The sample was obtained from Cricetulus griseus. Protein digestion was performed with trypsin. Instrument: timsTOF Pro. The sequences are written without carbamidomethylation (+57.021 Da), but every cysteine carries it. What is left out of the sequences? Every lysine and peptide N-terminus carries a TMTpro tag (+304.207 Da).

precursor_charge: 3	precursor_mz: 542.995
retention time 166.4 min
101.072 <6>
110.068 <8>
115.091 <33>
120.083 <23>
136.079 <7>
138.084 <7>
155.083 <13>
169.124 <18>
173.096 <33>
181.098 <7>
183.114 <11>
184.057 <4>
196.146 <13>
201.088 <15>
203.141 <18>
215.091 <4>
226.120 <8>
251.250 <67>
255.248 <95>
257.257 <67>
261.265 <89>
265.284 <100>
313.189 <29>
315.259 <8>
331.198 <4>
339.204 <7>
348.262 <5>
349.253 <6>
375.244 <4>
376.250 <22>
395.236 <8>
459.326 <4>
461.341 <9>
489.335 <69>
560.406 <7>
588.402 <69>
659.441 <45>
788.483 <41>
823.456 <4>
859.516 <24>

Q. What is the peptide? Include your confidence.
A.
  ALVAEALQVPQLA, 0.99

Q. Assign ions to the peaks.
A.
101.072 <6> immonium Q
110.068 <8> none
115.091 <33> none
120.083 <23> none
136.079 <7> none
138.084 <7> none
155.083 <13> none
169.124 <18> none
173.096 <33> none
181.098 <7> none
183.114 <11> none
184.057 <4> none
196.146 <13> none
201.088 <15> none
203.141 <18> y2
215.091 <4> none
226.120 <8> none
251.250 <67> none
255.248 <95> none
257.257 <67> none
261.265 <89> none
265.284 <100> none
313.189 <29> y3-H2O
315.259 <8> none
331.198 <4> y3
339.204 <7> int(PQL)
348.262 <5> a1
349.253 <6> none
375.244 <4> none
376.250 <22> b1
395.236 <8> none
459.326 <4> none
461.341 <9> a2
489.335 <69> b2
560.406 <7> a3
588.402 <69> b3
659.441 <45> b4
788.483 <41> b5
823.456 <4> none
859.516 <24> b6

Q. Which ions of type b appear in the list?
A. b1, b2, b3, b4, b5 and b6.

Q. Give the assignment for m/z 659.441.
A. m/z 659.441 is identified as b4, representing the first 4 residues (ALVA), charge 1+.